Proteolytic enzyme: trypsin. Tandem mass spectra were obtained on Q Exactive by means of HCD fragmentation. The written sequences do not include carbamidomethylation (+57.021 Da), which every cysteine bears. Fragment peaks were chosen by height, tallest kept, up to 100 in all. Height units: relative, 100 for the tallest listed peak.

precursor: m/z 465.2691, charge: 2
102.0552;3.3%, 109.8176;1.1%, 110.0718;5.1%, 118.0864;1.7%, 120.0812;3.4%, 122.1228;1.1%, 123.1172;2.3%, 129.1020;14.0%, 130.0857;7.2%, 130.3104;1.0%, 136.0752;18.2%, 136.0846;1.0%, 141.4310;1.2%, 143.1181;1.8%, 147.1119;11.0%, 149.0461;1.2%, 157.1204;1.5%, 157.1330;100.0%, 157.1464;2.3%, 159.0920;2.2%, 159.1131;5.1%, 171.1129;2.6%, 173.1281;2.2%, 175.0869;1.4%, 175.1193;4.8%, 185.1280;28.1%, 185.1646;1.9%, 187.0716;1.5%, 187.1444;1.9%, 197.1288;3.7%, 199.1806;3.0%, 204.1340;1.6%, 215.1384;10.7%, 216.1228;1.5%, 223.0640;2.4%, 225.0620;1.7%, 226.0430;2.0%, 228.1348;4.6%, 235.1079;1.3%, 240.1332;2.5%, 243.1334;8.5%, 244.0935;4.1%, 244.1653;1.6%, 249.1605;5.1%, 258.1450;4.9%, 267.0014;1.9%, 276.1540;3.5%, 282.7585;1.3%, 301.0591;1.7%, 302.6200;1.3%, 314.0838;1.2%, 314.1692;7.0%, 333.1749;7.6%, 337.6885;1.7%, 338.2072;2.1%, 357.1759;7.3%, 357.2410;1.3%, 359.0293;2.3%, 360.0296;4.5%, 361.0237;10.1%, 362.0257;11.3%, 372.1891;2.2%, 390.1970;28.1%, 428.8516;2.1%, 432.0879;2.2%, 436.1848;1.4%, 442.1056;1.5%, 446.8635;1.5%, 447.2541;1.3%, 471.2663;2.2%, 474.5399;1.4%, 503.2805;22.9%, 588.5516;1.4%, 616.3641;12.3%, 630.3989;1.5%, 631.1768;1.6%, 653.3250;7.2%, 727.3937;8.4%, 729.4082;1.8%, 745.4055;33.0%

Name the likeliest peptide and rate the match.
AIELLGGEK 99%

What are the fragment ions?
* 157.1330 = a2+
* 745.4055 = y7+
* 185.1280 = b2+
* 390.1970 = y4+
* 503.2805 = y5+
* 129.1020 = y1-H2O+
* 616.3641 = y6+
* 147.1119 = y1+
* 215.1384 = internal IE-CO
* 243.1334 = internal IE
* 727.3937 = y7-H2O+
* 333.1749 = y3+
* 357.1759 = internal LGGE
* 130.0857 = y1-NH3+
* 314.1692 = b3+
* 258.1450 = y2-H2O+
* 228.1348 = internal LGG
* 244.0935 = internal GGE
* 276.1540 = y2+
* 102.0552 = imm. E
* 171.1129 = internal LG
* 372.1891 = y4-H2O+
* 143.1181 = internal LG-CO
* 187.0716 = internal GE

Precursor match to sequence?
The error is +0.8 ppm relative to the theoretical m/z of 465.2687.

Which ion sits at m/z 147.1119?
Ion: y1+. m/z: 147.1119. Corresponds to the last residue (K), charge 1+.